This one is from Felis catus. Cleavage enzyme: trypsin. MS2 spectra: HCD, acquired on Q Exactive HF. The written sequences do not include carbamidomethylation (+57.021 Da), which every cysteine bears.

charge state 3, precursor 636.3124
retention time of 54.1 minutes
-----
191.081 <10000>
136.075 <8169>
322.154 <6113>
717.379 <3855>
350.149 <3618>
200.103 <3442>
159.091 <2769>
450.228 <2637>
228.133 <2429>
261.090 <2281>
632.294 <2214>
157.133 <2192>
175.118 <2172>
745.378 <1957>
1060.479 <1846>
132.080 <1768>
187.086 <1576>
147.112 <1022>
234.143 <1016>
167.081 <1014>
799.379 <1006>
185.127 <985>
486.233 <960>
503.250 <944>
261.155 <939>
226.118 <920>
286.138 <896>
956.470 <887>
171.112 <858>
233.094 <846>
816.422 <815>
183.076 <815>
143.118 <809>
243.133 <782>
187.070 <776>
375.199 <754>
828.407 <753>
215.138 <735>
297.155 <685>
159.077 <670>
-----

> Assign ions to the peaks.
y1 = 147.112, y2 = 261.155, y3 = 375.199, y4 = 503.250, y5 = 632.294, y6 = 745.378, y7 = 816.422, y9 = 1060.479, b2 = 350.149, y4-NH3 = 486.233, y7-NH3 = 799.379, a2 = 322.154, internal LG-CO = 143.118, internal AL-CO = 157.133, internal LG = 171.112, internal AL = 185.127, internal LE-CO = 215.138, internal LE = 243.133, Y immonium = 136.075, W immonium = 159.091

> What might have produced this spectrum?
- YWALGQKDEALEQNNK (confidence 0.99)

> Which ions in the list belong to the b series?
b2.

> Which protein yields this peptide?
Microtubule associated protein 1A (MAP1A, A0ABI7Z5R3), residues 1774 to 1789.

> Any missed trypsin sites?
Missed cleavage count: 1; located after K7.

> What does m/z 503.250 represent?
The peak at m/z 503.250 comes from y4, that is, the last 4 residues (QNNK), charge 1+.